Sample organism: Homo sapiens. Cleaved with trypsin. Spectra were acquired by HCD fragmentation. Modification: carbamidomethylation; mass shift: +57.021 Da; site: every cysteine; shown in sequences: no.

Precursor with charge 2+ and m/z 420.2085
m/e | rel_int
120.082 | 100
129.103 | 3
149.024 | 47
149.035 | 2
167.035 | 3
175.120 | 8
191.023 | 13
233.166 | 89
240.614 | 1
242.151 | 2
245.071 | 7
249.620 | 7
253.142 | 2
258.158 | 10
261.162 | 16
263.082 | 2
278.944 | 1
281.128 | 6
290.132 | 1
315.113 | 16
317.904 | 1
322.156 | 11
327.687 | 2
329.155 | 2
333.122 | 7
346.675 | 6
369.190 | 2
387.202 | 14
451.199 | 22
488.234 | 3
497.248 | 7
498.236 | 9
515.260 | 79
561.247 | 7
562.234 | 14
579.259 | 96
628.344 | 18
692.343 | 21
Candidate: FLQEM(+15.99)R
Estimated probability: 99%
Modified residues: oxidation on M5
Formula: C36H58N10O11S
Calculated monoisotopic mass: 838.4007 Da
Intensity explained: 79%
Cleavages seen: 5 of 5
Protein: PAX3- and PAX7-binding protein 1 (PAXBP1, Q9Y5B6)
Protein's organism: Homo sapiens
Observed mass: 838.402 Da
Stretches of unproven order: none
Peak identities:
175.120  y1
322.156  y2
451.199  y3
579.259  y4
290.132  y4 2+
692.343  y5
346.675  y5 2+
261.162  b2
258.158  y2-CH4SO
387.202  y3-CH4SO
515.260  y4-CH4SO
561.247  y4-H2O
562.234  y4-NH3
281.128  y4-H2O 2+
628.344  y5-CH4SO
233.166  a2
242.151  internal LQ
120.082  Imm-F